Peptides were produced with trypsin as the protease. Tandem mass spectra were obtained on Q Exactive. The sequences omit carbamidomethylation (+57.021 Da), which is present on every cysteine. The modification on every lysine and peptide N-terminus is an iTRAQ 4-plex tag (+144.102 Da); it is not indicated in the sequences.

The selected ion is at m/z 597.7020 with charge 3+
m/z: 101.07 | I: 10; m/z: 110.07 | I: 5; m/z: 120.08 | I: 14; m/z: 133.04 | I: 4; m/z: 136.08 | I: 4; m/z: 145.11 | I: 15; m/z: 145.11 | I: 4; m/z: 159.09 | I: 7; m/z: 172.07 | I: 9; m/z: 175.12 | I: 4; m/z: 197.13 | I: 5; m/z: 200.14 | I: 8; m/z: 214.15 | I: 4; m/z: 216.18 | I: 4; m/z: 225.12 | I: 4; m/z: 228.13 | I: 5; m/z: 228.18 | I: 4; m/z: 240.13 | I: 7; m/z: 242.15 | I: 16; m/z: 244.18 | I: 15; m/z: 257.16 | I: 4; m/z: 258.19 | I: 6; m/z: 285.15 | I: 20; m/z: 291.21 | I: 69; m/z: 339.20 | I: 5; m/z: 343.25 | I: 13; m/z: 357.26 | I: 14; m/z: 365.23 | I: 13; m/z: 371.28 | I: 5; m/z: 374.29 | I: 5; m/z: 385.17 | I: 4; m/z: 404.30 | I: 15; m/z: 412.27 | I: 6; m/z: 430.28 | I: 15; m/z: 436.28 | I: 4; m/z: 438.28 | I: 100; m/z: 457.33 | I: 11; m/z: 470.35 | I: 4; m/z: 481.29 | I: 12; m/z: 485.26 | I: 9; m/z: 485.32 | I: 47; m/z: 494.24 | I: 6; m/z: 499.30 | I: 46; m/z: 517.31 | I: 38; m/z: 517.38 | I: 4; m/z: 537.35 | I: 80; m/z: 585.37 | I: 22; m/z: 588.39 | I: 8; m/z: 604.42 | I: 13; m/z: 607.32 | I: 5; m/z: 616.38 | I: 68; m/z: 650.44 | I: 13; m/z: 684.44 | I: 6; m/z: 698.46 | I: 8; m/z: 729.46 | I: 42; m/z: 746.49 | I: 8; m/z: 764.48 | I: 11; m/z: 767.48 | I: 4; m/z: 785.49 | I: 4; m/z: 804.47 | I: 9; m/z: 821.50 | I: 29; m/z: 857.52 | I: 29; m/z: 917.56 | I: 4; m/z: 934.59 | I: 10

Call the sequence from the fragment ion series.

A precursor at m/z 597.7020 with charge 3+ means a neutral mass of 1790.084 Da.

y series read C-terminus first; origin at water plus a proton (19.018):
y1 291.21: +272.19 = K(+144.10)
y2 438.28: +147.07 = F
y3 537.35: +99.07 = V
y4 650.44: +113.09 = L/I
y5 764.48: +114.04 = N
y6 821.50: +57.02 = G
y7 934.59: +113.09 = L/I
Final y -> MH+: 856.50 = residues left unassigned

b series read N-terminus first; origin at a proton (1.007):
b1 244.18: +243.17 = V with the terminal +144.10
b2 343.25: +99.07 = V
b3 430.28: +87.03 = S
b4 517.31: +87.03 = S
b5 616.38: +99.07 = V
b6 729.46: +113.08 = L/I
b7 857.52: +128.06 = Q

This spectrum was matched to VVSSVLQLGNIVFK, which has a computed mass of 1790.091 Da. Note that the steps do not separate L from I.

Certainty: very strong
Peak labels:
* 101.07 = imm Q
* 120.08 = imm F
* 145.11 = whole tag
* 172.07 = internal-GN
* 200.14 = internal-NI-CO
* 214.15 = internal-LQ-CO
* 216.18 = a1
* 228.13 = internal-NI
* 242.15 = internal-LQ
* 244.18 = b1
* 285.15 = internal-LGN
* 291.21 = y1
* 343.25 = b2
* 412.27 = b3-H2O
* 430.28 = b3
* 438.28 = y2
* 499.30 = b4-H2O
* 517.31 = b4
* 537.35 = y3
* 588.39 = a5
* 616.38 = b5
* 650.44 = y4
* 729.46 = b6
* 764.48 = y5
* 804.47 = y6-NH3
* 821.50 = y6
* 857.52 = b7
* 917.56 = y7-NH3
* 934.59 = y7